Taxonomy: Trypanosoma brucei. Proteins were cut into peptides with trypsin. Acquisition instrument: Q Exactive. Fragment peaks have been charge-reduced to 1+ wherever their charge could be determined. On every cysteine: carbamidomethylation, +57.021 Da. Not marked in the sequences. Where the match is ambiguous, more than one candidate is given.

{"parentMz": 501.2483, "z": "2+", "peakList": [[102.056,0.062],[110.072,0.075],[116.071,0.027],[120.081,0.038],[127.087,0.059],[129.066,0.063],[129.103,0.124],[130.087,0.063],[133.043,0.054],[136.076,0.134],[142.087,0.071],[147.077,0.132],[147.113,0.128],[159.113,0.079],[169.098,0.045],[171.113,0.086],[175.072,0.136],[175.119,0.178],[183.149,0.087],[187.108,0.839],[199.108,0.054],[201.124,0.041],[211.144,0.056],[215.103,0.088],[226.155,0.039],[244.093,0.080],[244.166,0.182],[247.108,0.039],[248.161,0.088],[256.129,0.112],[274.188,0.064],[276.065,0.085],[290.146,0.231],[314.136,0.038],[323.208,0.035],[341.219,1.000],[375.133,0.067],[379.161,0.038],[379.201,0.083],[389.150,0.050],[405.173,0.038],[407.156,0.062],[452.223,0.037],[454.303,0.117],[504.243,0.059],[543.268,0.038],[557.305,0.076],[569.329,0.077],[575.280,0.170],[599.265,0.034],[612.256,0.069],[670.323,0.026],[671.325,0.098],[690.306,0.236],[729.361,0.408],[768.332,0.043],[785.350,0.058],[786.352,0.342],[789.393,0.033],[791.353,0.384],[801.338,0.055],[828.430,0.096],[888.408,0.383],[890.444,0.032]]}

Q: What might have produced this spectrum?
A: LPTDAVDDR 0.99

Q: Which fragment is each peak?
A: 175.12 -> y1 | 290.15 -> y2 | 405.17 -> y3 | 504.24 -> y4 | 575.28 -> y5 | 690.31 -> y6 | 791.35 -> y7 | 888.41 -> y8 | 211.14 -> b2 | 183.15 -> a2 | 314.14 -> internal-PTD | 599.27 -> internal-PTDAVD